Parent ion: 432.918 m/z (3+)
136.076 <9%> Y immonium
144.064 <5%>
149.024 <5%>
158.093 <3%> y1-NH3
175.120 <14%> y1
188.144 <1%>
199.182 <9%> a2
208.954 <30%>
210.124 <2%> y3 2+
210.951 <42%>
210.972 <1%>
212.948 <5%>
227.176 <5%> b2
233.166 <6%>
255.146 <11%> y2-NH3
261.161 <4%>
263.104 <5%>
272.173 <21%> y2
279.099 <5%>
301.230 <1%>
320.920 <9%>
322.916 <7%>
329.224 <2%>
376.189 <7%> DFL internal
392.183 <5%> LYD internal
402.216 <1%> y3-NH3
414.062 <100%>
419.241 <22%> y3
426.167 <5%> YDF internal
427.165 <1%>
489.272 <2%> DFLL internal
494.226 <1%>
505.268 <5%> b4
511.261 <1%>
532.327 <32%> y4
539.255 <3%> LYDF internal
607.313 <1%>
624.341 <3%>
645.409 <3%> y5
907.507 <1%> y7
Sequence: LLYDFLLFPR
Confidence: very high
Molecular formula: C66H97N13O14 | Monoisotopic mass: 1295.7278 Da | Matched intensity: 41% | Bond coverage: 8 of 9 | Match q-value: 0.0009 | Taxon: Homo sapiens | Observed mass: 1295.732 Da | Cleavage: one end was not made by the enzyme | Residues whose order the peaks leave open: none

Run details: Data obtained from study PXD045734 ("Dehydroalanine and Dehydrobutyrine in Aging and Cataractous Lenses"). The sample was prepared from Homo sapiens. Experimental condition: material: lens fiber cells; extract: urea-insoluble fraction. Digestion enzyme: trypsin. The fragmentation method was HCD, and the measurements were made on Q Exactive.